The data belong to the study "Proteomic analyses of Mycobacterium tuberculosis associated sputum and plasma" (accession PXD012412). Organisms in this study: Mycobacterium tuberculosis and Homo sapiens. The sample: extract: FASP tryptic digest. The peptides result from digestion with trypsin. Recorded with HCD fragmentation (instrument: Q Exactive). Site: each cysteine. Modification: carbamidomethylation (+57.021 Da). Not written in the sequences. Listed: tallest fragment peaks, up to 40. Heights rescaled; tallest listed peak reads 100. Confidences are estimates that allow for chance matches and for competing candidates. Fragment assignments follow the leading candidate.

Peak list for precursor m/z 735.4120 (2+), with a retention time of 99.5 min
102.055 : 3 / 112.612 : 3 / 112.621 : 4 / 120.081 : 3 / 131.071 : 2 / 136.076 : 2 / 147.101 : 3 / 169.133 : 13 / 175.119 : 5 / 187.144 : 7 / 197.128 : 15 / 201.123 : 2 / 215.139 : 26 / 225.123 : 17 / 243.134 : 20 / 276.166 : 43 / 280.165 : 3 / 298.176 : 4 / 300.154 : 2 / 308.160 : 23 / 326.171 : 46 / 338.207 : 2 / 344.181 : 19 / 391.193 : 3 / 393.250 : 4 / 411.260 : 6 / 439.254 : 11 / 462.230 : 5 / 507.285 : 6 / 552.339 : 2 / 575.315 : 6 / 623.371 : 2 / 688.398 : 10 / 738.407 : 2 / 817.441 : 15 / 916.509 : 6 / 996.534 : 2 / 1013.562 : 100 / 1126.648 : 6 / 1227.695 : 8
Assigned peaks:
1013.562,y9
326.171,b3-H2O
276.166,y2
215.139,a2
243.134,b2
344.181,b3
225.123,b2-H2O
197.128,int PV
817.441,y7
169.133,int PV-CO
439.254,b4-H2O
688.398,y6
1227.695,y11
1126.648,y10
507.285,y9++
916.509,y8
575.315,y5
411.260,int TLPV
175.119,y1
462.230,y4
102.055,a1
391.193,y3
552.339,int PVELL
996.534,y9-NH3
300.154,int LAD
623.371,int PVELLA
Interpretation: ELTLPVELLADTR
Estimated confidence: very high
PTMs: none
Elemental formula: C65H112N16O22
Calculated monoisotopic mass: 1468.8137 Da
Precursor error: -2.9 ppm
Bonds covered: 11 of 12
From protein: BPI fold-containing family B member 2 (BPIFB2, Q8N4F0)
Location: 109-121
Organism: Homo sapiens
Cleavage: one end was not made by the enzyme
Stretches of unproven order: E1-L2